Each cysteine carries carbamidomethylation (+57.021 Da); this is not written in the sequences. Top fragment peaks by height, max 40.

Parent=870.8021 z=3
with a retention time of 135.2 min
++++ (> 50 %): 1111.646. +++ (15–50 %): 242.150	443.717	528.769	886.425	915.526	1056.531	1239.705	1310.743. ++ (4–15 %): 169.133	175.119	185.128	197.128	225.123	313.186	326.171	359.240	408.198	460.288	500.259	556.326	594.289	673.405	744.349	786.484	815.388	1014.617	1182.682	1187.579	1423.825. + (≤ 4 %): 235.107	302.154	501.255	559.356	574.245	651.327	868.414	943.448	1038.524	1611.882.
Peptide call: IQASSDAAAALGMLAGAPVELNVTALR
Assignment confidence: 0.99
Precursor error: -0.1 ppm | Bond coverage: 18 of 26 | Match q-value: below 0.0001 | Species: Ruegeria pomeroyi
Identified fragments:
169.133,int(PV-28)
175.119,y1
185.128,int(AL)
197.128,int(PV)
225.123,b2-17
242.150,b2
302.154,int(LGM)
313.186,b3
326.171,int(PVE)
359.240,y3
460.288,y4
556.326,y10^2
559.356,y5
744.349,b8
786.484,y7
815.388,b9
868.414,b10-18
886.425,b10
915.526,y8
1038.524,b12-18
1056.531,b12
1111.646,y10
1182.682,y11
1187.579,b13
1239.705,y12
1310.743,y13
1423.825,y14
1611.882,y16

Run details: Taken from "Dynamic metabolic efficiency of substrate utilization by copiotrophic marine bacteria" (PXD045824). The study's record names Alteromonas macleodii and Ruegeria pomeroyi DSS-3. Experimental condition: strain: DSS-3; material: cells; medium: glucose + acetate. Protease for the digest: trypsin. Instrument used: Orbitrap Fusion.